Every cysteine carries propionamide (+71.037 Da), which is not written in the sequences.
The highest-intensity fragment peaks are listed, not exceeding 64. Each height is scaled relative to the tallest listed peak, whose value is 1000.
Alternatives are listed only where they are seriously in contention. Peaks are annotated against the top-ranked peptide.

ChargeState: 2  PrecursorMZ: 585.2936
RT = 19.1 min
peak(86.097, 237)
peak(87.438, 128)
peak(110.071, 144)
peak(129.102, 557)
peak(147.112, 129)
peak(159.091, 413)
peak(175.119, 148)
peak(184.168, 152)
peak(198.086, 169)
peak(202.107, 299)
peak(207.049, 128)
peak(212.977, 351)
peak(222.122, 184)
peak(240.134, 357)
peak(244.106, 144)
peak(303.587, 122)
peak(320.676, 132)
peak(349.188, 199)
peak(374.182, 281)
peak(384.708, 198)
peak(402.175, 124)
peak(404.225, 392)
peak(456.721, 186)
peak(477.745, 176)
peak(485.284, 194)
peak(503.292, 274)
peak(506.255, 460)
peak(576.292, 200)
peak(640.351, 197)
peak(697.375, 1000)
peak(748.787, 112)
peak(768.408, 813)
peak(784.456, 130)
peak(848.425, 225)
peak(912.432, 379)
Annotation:
175.119	y1
404.225	y4
503.292	y5
640.351	y6
320.676	y6++
697.375	y7
349.188	y7++
768.408	y8
384.708	y8++
477.745	y9++
506.255	y10++
402.175	b4
485.284	y5-H2O
198.086	b3-H2O
374.182	a4
576.292	prec-H2O++
244.106	internal GW
110.071	immonium H
159.091	immonium W
Assignment: GTGWAGHVAGTR
Match confidence: confident
Molecular formula: C50H76N18O15
Calculated monoisotopic mass: 1168.5738 Da
Error: -0.9 ppm
Matched intensity: 61%
Bond coverage: 8 of 11
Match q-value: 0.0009
From protein: Nicotinate-nucleotide pyrophosphorylase [carboxylating] (QPRT, Q3T063)
Organism: Bos taurus
Observed mass: 1168.573 Da
Residues the ladder does not order: G1-T2, A9-T11

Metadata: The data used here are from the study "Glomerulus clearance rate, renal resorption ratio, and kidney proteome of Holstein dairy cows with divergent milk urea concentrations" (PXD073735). The sample is from Bos taurus. Proteolytic enzyme: trypsin. MS/MS acquired on Q Exactive HF.